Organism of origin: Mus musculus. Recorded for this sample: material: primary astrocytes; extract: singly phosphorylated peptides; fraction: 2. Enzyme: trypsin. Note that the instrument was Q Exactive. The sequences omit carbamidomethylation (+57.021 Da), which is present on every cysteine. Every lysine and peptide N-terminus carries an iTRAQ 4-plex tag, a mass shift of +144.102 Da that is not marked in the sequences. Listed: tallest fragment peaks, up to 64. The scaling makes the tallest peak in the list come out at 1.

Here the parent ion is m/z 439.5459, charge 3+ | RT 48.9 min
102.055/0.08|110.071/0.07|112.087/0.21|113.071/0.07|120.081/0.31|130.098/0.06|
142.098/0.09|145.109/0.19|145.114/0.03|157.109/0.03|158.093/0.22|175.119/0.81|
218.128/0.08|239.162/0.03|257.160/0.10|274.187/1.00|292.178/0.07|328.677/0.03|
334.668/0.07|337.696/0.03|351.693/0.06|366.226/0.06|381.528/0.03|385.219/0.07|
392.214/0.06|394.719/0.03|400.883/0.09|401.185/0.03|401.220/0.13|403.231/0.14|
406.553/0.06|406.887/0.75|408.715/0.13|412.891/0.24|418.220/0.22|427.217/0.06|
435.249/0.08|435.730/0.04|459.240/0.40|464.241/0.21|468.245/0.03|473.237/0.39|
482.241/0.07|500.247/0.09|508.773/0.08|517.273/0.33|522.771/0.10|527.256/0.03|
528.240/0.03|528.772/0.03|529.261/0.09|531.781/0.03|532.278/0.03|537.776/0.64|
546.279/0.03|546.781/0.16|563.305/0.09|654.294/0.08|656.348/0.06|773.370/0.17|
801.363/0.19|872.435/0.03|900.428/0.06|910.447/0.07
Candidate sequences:
  FGS(ph)QRNEVR, 0.99
Mods: phosphorylation on S3; Molecular formula: C49[13C]3H86N18[15N]O19P; Precursor mass error: +0.2 ppm; Share of listed intensity explained: 63%; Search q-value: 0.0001; Observed mass: 1315.616 Da
Ion assignments:
175.119: y1
274.187: y2
403.231: y3
517.273: y4
401.220: y6++
292.178: b1
157.109: y1-H2O
158.093: y1-NH3
257.160: y2-NH3
385.219: y3-H2O
500.247: y4-NH3
656.348: y5-NH3
328.677: y5-NH3++
392.214: y6-H2O++
435.730: y7-H3PO4++
464.241: y8-H3PO4++
418.220: b3-H3PO4
546.279: b4-H3PO4
351.693: b5-H3PO4++
408.715: b6-H3PO4++
473.237: b7-H3PO4++
522.771: b8-H3PO4++
406.887: p-H3PO4+++
102.055: imm(E)
112.087: imm(R-NH3)
120.081: imm(F)
145.109: intact tag